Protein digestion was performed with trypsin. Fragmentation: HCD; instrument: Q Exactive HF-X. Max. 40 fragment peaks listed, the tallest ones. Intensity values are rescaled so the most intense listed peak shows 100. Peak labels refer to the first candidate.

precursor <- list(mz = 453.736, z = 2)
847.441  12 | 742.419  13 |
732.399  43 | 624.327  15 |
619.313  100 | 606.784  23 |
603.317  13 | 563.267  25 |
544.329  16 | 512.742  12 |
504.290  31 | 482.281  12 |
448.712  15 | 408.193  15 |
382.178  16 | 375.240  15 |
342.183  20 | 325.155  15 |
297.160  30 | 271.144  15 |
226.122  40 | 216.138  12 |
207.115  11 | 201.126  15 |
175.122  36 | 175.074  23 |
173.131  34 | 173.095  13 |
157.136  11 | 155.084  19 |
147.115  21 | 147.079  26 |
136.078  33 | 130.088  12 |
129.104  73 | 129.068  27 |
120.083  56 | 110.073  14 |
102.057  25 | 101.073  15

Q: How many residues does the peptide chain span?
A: Length: 8 residues.

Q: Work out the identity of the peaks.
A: 175.122 is y1; 375.240 is y3; 504.290 is y4; 619.313 is y5; 732.399 is y6; 175.074 is b2; 147.079 is a2; 102.057 is immonium E

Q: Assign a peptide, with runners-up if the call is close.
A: SSIDETVR
Confidence: 0.98

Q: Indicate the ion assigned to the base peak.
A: m/z 619.313 is y5: the last 5 residues (DETVR), charge 1+.